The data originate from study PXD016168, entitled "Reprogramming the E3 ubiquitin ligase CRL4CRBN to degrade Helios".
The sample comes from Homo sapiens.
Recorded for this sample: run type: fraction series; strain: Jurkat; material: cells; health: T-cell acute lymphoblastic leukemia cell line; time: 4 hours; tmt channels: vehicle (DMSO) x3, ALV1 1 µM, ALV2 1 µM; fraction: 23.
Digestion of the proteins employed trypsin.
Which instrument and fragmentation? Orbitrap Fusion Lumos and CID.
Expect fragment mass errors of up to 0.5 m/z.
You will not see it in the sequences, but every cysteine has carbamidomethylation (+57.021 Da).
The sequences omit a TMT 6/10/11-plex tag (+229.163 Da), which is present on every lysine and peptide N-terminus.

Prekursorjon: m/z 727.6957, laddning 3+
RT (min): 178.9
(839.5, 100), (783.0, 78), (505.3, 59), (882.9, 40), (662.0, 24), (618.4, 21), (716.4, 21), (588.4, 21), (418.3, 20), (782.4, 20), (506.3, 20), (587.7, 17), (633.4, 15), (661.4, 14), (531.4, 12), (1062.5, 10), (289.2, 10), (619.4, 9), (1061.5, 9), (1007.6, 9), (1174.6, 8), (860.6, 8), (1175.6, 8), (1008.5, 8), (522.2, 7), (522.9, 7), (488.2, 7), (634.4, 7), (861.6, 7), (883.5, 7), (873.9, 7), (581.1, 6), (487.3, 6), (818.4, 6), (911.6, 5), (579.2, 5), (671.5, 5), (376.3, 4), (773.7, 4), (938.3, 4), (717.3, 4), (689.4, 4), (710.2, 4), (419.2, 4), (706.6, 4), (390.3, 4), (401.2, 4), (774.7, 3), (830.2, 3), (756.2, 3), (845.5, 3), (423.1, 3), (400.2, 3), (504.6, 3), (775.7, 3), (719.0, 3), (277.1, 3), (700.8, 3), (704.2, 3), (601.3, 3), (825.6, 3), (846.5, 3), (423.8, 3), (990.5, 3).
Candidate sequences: {"AANM[Oxidation]PDSELFELISENR": 0.99}
Formula: C90[13C]4H150N23[15N]O33S; Calculated monoisotopic mass: 2180.0622 Da; Share of listed intensity explained: 45%; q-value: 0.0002; Protein: DNA polymerase epsilon catalytic subunit A (POLE, Q07864); Protein positions: 1021-1037; Precursor neutral mass: 2180.065 Da; Residues the ladder does not order: A1-M4, P5-D6, S7-E8, E11-L12, N16-R17
Peak identities:
m/z 289.2: y2
m/z 400.2: y3-H2O
m/z 401.2: y3-NH3
m/z 418.3: y3
m/z 419.2: y3 13C
m/z 487.3: y4-H2O
m/z 488.2: y4-NH3
m/z 505.3: y4
m/z 506.3: y4 13C
m/z 531.4: b8(2+)
m/z 587.7: b9(2+)
m/z 618.4: y5
m/z 619.4: y5 13C
m/z 633.4: b4
m/z 634.4: b4 13C
m/z 661.4: b10(2+)
m/z 782.4: b12(2+)
m/z 845.5: b6
m/z 860.6: y7
m/z 882.9: b14(2+)
m/z 990.5: y8-NH3
m/z 1007.6: y8
m/z 1061.5: b8
m/z 1174.6: b9